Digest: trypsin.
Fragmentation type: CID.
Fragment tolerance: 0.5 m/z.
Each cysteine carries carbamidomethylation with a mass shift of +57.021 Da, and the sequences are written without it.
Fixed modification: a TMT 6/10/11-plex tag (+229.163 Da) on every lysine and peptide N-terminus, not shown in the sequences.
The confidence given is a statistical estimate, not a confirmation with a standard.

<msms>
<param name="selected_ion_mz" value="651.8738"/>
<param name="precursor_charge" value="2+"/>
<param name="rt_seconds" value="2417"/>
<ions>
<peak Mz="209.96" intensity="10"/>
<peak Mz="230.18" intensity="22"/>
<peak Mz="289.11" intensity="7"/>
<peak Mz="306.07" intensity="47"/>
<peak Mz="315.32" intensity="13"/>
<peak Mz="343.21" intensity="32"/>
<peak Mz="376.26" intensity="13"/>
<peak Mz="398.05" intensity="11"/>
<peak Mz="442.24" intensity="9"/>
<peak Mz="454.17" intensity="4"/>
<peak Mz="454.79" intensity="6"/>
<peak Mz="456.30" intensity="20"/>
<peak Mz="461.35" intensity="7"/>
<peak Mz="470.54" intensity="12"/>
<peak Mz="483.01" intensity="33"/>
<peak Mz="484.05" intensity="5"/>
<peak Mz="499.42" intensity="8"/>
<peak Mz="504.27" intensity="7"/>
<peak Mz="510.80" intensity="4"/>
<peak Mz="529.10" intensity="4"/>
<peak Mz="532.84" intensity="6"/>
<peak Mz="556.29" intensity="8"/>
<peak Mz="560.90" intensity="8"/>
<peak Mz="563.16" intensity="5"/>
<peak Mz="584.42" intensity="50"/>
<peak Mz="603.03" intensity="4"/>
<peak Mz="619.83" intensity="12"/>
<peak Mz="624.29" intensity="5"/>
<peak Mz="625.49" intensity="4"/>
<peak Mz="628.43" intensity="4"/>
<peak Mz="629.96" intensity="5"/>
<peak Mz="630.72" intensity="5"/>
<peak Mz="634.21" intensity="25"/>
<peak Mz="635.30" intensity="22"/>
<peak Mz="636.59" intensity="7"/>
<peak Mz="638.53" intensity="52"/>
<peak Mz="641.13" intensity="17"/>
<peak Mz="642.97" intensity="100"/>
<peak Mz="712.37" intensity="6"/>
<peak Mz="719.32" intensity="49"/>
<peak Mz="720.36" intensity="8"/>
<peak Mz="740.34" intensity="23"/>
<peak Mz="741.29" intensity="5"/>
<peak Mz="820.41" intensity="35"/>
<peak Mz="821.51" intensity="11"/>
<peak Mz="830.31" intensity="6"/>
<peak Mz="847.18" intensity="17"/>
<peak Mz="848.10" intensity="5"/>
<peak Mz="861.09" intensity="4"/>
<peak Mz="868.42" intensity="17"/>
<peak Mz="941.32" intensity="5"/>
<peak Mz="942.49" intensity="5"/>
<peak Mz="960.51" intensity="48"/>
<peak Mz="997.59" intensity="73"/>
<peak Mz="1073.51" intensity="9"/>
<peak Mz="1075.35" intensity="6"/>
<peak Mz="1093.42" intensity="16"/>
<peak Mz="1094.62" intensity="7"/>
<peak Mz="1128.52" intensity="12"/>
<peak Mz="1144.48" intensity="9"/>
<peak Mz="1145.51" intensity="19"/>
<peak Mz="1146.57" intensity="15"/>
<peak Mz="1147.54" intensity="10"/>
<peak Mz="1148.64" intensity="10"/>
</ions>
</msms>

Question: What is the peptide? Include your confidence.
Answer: LLQGVQEMR (99%)

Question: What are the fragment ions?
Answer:
642.97 p-H2O++
997.59 b7
584.42 b3
719.32 y6
960.51 y8
306.07 y2
343.21 b1
740.34 b5
456.30 b2
641.13 b4
868.42 b6
847.18 y7
315.32 a1
1128.52 b8
720.36 y6 M+1
556.29 a3
289.11 y2-NH3
830.31 y7-NH3
712.37 a5
741.29 b5 M+1
563.16 y4
624.29 b4-NH3
848.10 y7 M+1
942.49 y8-H2O

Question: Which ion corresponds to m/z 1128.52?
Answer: Assignment for m/z 1128.52: b8, i.e. the first 8 residues (LLQGVQEM), charge 1+.

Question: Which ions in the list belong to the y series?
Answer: y2, y4, y6, y7 and y8.

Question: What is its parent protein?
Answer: Pleckstrin homology-like domain family B member 3 (PHLDB3, Q6NSJ2), residues 215 to 223.

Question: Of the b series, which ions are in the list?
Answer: b1, b2, b3, b4, b5, b6, b7 and b8.